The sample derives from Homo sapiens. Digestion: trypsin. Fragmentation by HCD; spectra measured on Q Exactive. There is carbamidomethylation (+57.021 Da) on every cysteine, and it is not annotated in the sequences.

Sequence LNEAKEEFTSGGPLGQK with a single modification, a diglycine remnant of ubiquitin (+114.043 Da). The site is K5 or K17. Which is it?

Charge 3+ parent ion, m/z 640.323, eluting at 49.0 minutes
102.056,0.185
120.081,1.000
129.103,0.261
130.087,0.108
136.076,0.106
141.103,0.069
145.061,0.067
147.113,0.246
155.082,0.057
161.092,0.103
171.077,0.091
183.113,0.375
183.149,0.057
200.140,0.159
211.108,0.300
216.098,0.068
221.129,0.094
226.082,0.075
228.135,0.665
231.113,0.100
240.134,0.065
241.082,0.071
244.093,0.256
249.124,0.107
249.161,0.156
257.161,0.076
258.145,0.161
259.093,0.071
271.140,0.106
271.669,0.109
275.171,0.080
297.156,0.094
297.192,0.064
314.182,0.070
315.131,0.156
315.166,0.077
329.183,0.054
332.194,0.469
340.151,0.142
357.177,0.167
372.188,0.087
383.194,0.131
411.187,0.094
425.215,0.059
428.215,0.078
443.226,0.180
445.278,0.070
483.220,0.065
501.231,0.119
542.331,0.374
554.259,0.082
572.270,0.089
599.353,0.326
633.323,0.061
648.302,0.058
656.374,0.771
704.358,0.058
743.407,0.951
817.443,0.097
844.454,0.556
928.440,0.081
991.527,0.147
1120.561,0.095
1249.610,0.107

K5 is the modified position, so the peptide reads LNEAK[GG]EEFTSGGPLGQK. The modification must be on K5, not on K17, to fit y3 at 332.194, y8 at 743.407 and y9 at 844.454.

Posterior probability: 0.99
Peak labels:
  102.056 imm(E)
  120.081 imm(F)
  129.103 y1-H2O
  130.087 y1-NH3
  145.061 internal-SG
  147.113 y1
  155.082 internal-GP
  200.140 a2
  211.108 b2-NH3
  216.098 internal-NE-CO
  221.129 internal-FT-CO
  226.082 internal-NE-H2O
  228.135 b2
  231.113 internal-FT-H2O
  241.082 internal-EE-H2O
  244.093 internal-NE
  249.124 internal-FT
  257.161 y2-H2O
  258.145 y2-NH3
  259.093 internal-EE
  271.669 y5++
  275.171 y2
  314.182 y3-H2O
  315.131 internal-NEA
  315.166 y3-NH3
  329.183 a3
  332.194 y3
  340.151 b3-NH3
  357.177 b3
  372.188 internal-K[GG]E
  411.187 b4-NH3
  425.215 internal-EAK[GG]-H2O
  428.215 b4
  443.226 internal-EAK[GG]
  445.278 y4
  483.220 internal-K[GG]EE-H2O
  501.231 internal-K[GG]EE
  542.331 y5
  572.270 internal-EAK[GG]E
  599.353 y6
  648.302 internal-K[GG]EEF
  656.374 y7
  743.407 y8
  844.454 y9
  928.440 b7
  991.527 y10
  1120.561 y11
  1249.610 y12